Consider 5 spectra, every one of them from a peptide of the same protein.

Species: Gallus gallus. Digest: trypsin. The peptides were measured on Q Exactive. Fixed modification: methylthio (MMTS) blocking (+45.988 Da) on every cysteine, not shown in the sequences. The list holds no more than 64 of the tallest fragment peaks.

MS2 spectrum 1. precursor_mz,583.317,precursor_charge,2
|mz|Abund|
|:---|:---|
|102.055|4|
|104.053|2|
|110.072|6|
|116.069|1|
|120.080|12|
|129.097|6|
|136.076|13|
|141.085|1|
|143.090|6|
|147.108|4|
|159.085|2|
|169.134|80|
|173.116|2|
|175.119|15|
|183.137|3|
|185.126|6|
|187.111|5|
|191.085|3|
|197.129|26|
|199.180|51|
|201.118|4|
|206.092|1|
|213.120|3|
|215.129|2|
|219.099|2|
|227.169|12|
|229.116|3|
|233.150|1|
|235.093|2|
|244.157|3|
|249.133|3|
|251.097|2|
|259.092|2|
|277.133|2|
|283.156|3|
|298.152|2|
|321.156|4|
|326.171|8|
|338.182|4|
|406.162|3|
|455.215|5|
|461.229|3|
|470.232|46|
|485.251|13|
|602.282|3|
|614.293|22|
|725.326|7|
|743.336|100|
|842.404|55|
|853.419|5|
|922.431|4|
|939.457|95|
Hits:
1) LLPVEEFYR (99%)
Peak labels:
743.336: y5
939.457: y7
169.134: int PV-CO
842.404: y6
199.180: a2
470.232: y7^2+
197.129: int PV
614.293: y4
175.119: y1
485.251: y3
136.076: immonium Y
120.080: immonium F
326.171: int PVE
725.326: y5-H2O
455.215: int PVEE
102.055: immonium E
922.431: y7-NH3
321.156: y2-NH3
338.182: y2
602.282: int PVEEF
406.162: int EEF
461.229: y7-H2O^2+
259.092: int EE

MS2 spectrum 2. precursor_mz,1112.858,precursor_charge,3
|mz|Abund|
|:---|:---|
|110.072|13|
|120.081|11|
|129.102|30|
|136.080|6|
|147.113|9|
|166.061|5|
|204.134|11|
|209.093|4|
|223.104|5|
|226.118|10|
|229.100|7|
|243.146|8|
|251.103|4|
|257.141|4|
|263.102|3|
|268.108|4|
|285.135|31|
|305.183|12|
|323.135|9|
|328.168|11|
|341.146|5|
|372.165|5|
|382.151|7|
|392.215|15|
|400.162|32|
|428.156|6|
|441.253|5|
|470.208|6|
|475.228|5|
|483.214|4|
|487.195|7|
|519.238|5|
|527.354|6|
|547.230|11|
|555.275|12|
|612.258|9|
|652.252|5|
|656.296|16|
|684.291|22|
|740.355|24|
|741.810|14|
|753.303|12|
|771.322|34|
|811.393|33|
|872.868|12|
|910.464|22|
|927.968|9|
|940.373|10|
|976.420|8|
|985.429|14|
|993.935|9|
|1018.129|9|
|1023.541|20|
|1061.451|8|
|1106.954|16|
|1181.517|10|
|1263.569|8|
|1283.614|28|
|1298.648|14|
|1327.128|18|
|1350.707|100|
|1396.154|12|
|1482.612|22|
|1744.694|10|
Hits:
1) FHDFHSPALEDADFDNKPMVLVAGQYSTGK (99%)
Peak labels:
1350.707: y13
771.322: b6
811.393: y8
400.162: b3
285.135: b2
129.102: y1-H2O
1283.614: y24^2+
740.355: y7
910.464: y9
1482.612: b13
684.291: b5
1023.541: y10
1327.128: y25^2+
656.296: a5
392.215: y4
985.429: b17-NH3^2+
741.810: b13^2+
110.072: immonium H
872.868: b15^2+
555.275: y5
305.183: y3
753.303: b6-H2O
204.134: y2
547.230: b4
328.168: int PMV
120.081: immonium F
1744.694: b15
1181.517: b10
147.113: y1
993.935: b17^2+
927.968: y17^2+
243.146: int NK
1263.569: b22^2+
229.100: int PM
487.195: int DFHS
382.151: b3-H2O
470.208: b8^2+
519.238: a4
372.165: a3
441.253: int PMVL
257.141: a2
251.103: int YS
263.102: int DF

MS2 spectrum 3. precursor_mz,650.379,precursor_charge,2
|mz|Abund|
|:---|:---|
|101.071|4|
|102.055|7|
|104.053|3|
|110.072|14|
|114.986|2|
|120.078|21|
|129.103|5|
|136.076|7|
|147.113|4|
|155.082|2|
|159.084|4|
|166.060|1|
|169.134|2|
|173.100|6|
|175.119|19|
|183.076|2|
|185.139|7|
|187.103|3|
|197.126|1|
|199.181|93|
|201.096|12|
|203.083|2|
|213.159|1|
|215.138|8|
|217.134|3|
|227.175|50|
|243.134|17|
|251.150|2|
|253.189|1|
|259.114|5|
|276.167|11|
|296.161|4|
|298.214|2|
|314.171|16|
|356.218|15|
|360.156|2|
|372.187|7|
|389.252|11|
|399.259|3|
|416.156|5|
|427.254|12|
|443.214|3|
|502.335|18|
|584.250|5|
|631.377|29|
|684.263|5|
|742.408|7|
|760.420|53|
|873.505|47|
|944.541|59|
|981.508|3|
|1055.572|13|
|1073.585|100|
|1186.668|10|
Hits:
1) LLEALEELLTR (99%)
Peak labels:
1073.585: y9
199.181: a2
944.541: y8
760.420: y6
227.175: b2
873.505: y7
631.377: y5
175.119: y1
502.335: y4
243.134: int LE
314.171: int LEA
356.218: b3
1055.572: y9-H2O
427.254: b4
276.167: y2
389.252: y3
1186.668: y10
215.138: int LT
102.055: immonium E
742.408: y6-H2O
296.161: int LEA-H2O
443.214: int EALE
399.259: a4

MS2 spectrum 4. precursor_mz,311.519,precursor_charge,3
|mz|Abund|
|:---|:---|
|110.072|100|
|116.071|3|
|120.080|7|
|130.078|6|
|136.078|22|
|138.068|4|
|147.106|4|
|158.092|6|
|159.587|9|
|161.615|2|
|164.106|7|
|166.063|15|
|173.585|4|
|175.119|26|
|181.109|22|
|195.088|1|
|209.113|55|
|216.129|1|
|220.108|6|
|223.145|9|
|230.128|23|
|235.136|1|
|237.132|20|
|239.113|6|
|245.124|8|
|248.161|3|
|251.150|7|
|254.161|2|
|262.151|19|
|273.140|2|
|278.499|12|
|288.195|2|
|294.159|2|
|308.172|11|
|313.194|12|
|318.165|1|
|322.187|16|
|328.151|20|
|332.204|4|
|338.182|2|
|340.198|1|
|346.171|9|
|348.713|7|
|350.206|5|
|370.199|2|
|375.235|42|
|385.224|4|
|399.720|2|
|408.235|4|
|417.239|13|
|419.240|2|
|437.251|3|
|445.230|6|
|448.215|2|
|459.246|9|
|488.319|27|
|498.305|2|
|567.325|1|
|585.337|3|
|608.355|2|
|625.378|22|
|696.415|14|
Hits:
1) VHAHILSR (99%)
Peak labels:
110.072: immonium H
375.235: y3
488.319: y4
175.119: y1
625.378: y5
237.132: b2
262.151: y2
322.187: int AHI
696.415: y6
417.239: y7^2+
313.194: y5^2+
308.172: b3
459.246: int HAHI
245.124: y2-NH3
348.713: y6^2+
251.150: int HI
158.092: y1-NH3
445.230: b4
408.235: y7-H2O^2+
608.355: y5-NH3
340.198: y6-NH3^2+

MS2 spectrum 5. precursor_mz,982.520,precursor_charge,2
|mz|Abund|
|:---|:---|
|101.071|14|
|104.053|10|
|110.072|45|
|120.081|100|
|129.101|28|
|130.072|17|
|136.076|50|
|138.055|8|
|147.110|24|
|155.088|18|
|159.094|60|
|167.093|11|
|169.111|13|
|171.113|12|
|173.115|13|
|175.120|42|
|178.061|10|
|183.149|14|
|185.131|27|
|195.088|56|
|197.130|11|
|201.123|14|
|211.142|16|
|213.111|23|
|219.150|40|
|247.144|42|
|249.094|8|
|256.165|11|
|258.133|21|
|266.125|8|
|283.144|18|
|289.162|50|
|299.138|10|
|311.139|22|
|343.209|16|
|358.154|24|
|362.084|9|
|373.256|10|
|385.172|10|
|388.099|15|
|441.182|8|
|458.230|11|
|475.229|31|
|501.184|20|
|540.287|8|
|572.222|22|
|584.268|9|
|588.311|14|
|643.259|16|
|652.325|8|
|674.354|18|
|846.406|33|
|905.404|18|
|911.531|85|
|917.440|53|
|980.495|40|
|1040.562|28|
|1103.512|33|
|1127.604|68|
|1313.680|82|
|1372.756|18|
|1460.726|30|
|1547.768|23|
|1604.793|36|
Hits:
1) VFIGSFWSEPLLIADNR (99%)
Peak labels:
120.081: immonium F
911.531: y8
1313.680: y11
1127.604: y10
159.094: immonium W
289.162: y2
175.120: y1
247.144: b2
219.150: a2
1604.793: y14
475.229: y4
1460.726: y12
1040.562: y9
1547.768: y13
211.142: int PL
588.311: y5
183.149: int PL-CO
171.113: int IG

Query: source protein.
EH domain containing 2 (LOC107049991, A0A1D5PH79).

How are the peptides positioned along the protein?
LLPVEEFYR (31-39), FHDFHSPALEDADFDNKPMVLVAGQYSTGK (40-69), VFIGSFWSEPLLIADNR (250-266), VHAHILSR (304-311), LLEALEELLTR (376-386).

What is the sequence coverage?
The sequence coverage is 75 of 537 residues, equal to 14%.